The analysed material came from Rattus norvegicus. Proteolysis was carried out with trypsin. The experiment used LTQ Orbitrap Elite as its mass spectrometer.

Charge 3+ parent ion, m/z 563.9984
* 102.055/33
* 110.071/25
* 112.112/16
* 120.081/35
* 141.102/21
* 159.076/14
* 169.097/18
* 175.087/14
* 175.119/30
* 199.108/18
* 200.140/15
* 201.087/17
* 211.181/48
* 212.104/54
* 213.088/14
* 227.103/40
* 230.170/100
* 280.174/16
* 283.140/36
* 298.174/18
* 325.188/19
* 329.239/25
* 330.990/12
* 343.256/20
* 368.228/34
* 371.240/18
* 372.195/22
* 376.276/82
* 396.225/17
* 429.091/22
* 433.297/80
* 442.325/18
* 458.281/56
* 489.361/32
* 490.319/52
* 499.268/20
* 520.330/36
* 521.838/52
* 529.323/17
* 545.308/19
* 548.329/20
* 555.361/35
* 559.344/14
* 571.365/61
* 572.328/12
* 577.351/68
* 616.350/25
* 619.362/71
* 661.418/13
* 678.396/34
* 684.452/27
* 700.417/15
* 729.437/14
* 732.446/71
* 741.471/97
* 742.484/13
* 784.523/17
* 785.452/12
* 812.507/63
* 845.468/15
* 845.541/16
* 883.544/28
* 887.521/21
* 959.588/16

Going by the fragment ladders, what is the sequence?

The precursor at m/z 563.9984, charge 3+, has a neutral mass of 1688.973 Da.

y ions: C-terminus first, starting mass water plus a proton (19.018):
y1 376.276: +357.258 = K(+229.16)
y2 433.297: +57.021 = G
y3 520.330: +87.033 = S
y4 577.351: +57.021 = G
y5 678.396: +101.045 = T
Spacing between the final y ion and MH+: 1011.58 = a gap that this step does not resolve

The b series is read from the N-terminus and starts from a proton (1.007):
b1 343.256: +342.249 = L/I with the terminal +229.16
b2 458.281: +115.025 = D
b3 571.365: +113.084 = L/I
b4 684.452: +113.087 = L/I
b5 741.471: +57.019 = G
b6 812.507: +71.036 = A
b7 883.544: +71.037 = A

Given the precursor mass, the b ion at 883.544 and the y ion at 678.396 break bonds that are 129.05 apart: E

[TMT6plex]-LDILGAAETGSGK[TMT6plex], calculated mass 1688.971 Da, is the peptide that was matched. Note that the steps do not separate L from I.

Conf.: 0.99
Interpreted peaks: 102.055 is imm E | 230.170 is intact tag | 280.174 is y_4-H2O^2 | 343.256 is b_1 | 376.276 is y_1 | 433.297 is y_2 | 458.281 is b_2 | 520.330 is y_3 | 559.344 is y_4-H2O | 571.365 is b_3 | 577.351 is y_4 | 678.396 is y_5 | 684.452 is b_4 | 741.471 is b_5 | 812.507 is b_6 | 883.544 is b_7